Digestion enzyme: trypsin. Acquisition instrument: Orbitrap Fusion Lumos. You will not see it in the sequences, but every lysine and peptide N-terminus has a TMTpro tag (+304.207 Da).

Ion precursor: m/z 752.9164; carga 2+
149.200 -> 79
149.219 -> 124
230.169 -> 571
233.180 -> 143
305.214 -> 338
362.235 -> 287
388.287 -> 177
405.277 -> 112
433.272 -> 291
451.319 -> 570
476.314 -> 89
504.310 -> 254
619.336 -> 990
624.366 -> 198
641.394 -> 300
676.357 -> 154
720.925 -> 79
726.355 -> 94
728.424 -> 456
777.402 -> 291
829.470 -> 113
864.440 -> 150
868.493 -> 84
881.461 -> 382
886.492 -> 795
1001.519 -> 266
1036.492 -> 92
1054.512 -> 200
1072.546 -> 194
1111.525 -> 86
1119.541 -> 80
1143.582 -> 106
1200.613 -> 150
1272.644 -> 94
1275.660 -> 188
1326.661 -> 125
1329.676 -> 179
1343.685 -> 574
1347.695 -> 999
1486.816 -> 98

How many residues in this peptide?
Residues: 7.

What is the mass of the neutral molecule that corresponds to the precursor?
That works out to 1503.818 Da: (m/z − 1.00728) × 2.

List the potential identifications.
QQSESW[Trp->Kynurenin]K
Certainty: fairly high, 90%
Alternative assignments: nothing close

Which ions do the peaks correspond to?
451.319 y1
728.424 y3
305.214 whole tag
641.394 y2
777.402 b4
433.272 b1
1054.512 b6
624.366 y2-NH3
1072.546 y6
864.440 b5
405.277 a1
1036.492 b6-H2O

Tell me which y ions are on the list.
y1, y2, y3 and y6.

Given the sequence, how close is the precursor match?
The theoretical m/z is 752.9162, which gives an error of +0.3 ppm.

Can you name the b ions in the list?
b1, b4, b5 and b6.

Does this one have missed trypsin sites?
None.